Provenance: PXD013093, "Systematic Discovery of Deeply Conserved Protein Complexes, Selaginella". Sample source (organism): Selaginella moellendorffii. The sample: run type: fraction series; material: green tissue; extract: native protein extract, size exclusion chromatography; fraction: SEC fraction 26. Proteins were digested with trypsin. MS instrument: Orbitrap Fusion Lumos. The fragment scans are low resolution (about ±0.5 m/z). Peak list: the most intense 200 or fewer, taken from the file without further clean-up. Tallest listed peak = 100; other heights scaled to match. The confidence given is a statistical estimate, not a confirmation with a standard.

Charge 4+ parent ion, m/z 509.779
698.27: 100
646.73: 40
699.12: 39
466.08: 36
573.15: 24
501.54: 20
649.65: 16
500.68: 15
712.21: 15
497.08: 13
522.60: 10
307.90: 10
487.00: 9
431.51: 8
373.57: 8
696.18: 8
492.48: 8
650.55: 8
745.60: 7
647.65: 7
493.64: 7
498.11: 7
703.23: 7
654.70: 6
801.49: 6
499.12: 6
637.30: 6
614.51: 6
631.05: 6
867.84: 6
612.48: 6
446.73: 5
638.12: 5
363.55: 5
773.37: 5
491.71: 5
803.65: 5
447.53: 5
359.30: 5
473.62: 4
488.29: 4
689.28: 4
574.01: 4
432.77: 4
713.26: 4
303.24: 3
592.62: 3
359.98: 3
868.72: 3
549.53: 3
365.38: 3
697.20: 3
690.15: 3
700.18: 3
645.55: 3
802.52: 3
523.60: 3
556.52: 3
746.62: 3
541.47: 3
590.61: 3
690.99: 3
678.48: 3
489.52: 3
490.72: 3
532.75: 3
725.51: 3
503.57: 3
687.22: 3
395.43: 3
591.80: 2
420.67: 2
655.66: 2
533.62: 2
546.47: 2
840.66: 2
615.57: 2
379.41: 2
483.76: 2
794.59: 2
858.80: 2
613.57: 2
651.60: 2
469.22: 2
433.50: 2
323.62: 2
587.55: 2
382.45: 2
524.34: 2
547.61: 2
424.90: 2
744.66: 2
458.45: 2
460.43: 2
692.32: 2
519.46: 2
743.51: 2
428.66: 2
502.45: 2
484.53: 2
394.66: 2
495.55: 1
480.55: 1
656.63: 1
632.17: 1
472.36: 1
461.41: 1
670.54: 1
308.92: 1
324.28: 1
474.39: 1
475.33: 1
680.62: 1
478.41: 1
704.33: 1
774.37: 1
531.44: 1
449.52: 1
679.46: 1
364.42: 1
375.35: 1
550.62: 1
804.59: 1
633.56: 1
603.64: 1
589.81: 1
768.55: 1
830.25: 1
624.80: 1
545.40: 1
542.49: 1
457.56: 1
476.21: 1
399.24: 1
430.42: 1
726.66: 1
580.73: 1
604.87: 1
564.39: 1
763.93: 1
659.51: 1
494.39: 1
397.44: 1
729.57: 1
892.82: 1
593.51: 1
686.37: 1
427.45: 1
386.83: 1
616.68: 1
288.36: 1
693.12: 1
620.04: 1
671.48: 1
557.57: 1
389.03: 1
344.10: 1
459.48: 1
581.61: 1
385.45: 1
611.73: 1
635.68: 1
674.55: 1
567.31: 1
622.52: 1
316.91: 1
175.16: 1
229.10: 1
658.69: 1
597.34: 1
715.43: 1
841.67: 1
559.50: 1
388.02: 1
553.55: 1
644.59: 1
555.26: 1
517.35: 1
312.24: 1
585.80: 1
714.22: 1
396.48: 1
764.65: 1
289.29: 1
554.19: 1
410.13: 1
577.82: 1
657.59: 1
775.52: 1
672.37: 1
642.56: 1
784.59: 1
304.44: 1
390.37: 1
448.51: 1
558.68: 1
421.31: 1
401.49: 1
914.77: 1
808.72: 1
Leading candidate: KHILGPVFTANEDPVDKR
Est. probability: 0.99
PTMs: none
Chemical formula: C91H146N26O27
Calculated monoisotopic mass: 2035.0851 Da
Bond coverage: 9 of 17
Assignments:
- y(2), 303.24
- y(5)++, 307.90
- b(7)++, 373.57
- b(3), 379.41
- y(11)+++, 431.51
- y(8)++, 487.00
- b(4), 492.48
- y(13)+++ or b(9)++, 497.08
- b(14)-H2O+++, 501.54
- y(9)++, 522.60
- b(5), 549.53
- b(5) isotope, 550.62
- y(10)++, 573.15
- y(5), 614.51
- y(5) isotope, 615.57
- y(11)++, 646.73
- b(13)++, 712.21
- b(7), 745.60
- b(7) isotope, 746.62